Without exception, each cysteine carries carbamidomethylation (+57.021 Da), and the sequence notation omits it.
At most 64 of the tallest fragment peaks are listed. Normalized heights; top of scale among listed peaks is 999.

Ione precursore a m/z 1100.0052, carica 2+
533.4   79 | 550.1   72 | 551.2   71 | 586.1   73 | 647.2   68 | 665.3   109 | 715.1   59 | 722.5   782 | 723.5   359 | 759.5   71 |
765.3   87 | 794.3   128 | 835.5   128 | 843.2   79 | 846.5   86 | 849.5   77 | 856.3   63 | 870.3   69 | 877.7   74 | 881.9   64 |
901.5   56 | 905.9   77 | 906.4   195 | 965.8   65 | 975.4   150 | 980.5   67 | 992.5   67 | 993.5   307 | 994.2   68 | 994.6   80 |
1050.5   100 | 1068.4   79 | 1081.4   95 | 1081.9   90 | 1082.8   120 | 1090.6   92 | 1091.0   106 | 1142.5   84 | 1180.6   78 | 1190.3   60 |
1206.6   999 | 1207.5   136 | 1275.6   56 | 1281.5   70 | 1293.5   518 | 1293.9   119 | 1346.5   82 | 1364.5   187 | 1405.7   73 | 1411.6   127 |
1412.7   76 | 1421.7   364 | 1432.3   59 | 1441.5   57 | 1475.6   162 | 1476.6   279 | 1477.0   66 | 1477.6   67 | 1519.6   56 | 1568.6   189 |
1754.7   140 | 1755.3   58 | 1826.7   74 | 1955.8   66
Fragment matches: 1206.6 y10, 1293.5 y11, 1421.7 y13, 993.5 b10, 906.4 b9, 1568.6 y14, 1364.5 y12, 975.4 b10-H2O, 1754.7 y16, 1207.5 y10 isotope, 835.5 b8, 794.3 y6, 1091.0 prec-H2O²⁺, 1090.6 b11, 1346.5 y12-H2O, 533.4 y4, 849.5 y15²⁺, 1826.7 b17, 1405.7 b14, 647.2 y5, 1955.8 b18
Matches: {"ALFIGEFGASPDSLM(ox)NCEPK": "99%"}
Error: -3.0 ppm; Intensity explained: 48%; Bonds covered: 13 of 19; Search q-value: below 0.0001; Protein: phosphoglucomutase (alpha-D-glucose-1,6-bisphosphate-dependent) (AB1Y20_004914, A0AB34J0L0); Species: Prymnesium parvum; Order not shown by the fragments: A1-I4, D12-L14, P19-K20

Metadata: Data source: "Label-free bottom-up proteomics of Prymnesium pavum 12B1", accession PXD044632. The sample was taken from Prymnesium parvum. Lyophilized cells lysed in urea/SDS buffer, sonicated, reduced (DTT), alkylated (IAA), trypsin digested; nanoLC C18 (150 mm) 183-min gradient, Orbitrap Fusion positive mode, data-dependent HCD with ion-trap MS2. Sample details: strain: 12B1; material: lyophilized cell pellet; extract: tryptic peptides (urea/SDS lysate). Protease used: trypsin. MS2 spectra: CID, acquired on Orbitrap Fusion. Low-resolution MS/MS; allow 0.5 m/z on fragment masses.